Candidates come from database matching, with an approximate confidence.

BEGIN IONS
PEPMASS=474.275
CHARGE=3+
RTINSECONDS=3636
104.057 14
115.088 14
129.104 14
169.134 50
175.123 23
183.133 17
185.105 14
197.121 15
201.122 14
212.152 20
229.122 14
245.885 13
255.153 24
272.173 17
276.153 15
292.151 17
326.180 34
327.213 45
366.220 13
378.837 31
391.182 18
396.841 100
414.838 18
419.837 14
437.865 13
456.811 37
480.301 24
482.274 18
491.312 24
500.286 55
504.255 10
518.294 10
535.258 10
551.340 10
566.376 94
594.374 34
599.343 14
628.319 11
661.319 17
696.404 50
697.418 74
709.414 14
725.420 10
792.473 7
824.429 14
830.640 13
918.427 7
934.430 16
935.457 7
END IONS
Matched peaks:
- 272.173: y2
- 327.213: b3
- 366.220: b4-H2O
- 482.274: y4-H2O
- 500.286: y4
- 566.376: a6
- 594.374: b6
- 599.343: y5
- 696.404: y6
- 697.418: a7
- 725.420: b7
What it could be:
1) GLRGPLMPVEVPR	firm, 99%
Chemical formula: C63H109N19O16S | Calculated mass: 1419.8020 Da | Intensity explained: 37% | Bond coverage: 6 of 12 | Protein match: Metallopeptidase family protein (Cgl0744, Q8NSD2) | Residues whose order the peaks leave open: G1-R3, G4-L6, E10-V11, P12-R13

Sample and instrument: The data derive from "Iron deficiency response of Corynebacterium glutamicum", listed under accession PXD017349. The material is from Corynebacterium glutamicum ATCC 13032. Cells disrupted by bead beating; soluble proteins digested in solution with trypsin; ultrafiltered through a 10 kDa filter; nanoLC-MS/MS shotgun (DDA) and SWATH-MS on a TripleTOF 6600. Recorded for this sample: strain: ATCC 13032; genotype: wild type; material: cells; medium: glucose minimal medium; time: late exponential phase; treatment: regular iron; dose: 36 µM iron. Proteins were subjected to digestion with trypsin. Instrument of acquisition: TripleTOF 6600.